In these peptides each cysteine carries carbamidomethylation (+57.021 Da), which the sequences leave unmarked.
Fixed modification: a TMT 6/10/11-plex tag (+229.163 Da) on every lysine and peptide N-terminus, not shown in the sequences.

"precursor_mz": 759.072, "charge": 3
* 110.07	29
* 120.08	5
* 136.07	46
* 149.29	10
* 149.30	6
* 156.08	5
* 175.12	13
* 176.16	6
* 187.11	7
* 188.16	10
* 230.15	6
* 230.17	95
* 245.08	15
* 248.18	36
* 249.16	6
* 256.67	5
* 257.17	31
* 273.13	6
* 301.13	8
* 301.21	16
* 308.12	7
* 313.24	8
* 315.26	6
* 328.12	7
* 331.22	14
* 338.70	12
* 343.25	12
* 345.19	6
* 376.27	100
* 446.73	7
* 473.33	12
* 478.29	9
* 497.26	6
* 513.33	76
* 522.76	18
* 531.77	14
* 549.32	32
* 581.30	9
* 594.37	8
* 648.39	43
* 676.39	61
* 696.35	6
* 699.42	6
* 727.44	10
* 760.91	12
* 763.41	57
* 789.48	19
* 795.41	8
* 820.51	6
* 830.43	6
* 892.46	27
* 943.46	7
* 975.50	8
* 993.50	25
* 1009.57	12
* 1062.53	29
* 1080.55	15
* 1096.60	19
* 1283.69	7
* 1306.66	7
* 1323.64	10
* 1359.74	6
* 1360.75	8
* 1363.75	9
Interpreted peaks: 110.07 (H immonium), 120.08 (F immonium), 136.07 (Y immonium), 187.11 (SV internal), 230.17 (tag ion), 245.08 (DE internal), 257.17 (y2²⁺), 273.13 (YH-CO internal), 301.13 (YH internal), 308.12 (SGY internal), 331.22 (b1), 338.70 (y3²⁺), 376.27 (y1), 478.29 (b2), 513.33 (y2), 549.32 (b3), 648.39 (b4), 676.39 (y3), 763.41 (b5), 789.48 (y4), 892.46 (b6), 975.50 (b7-H2O), 993.50 (b7), 1009.57 (y6), 1062.53 (b8-H2O), 1080.55 (b8), 1096.60 (y7), 1323.64 (b11)
Match: TFAVDETSVSGYIYHK [0.99]
Molecular formula: C99[13C]8H161N21[15N]2O31; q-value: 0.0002

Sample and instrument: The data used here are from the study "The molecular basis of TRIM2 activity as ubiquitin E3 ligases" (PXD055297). Organisms in this study: Homo sapiens and Mus musculus. Recorded for this sample: method: TMT isobaric labelling, high pH reversed-phase fractionation, nanoLC-MS/MS DDA; fraction: fraction 3. The protease used was trypsin. Frag. method: HCD.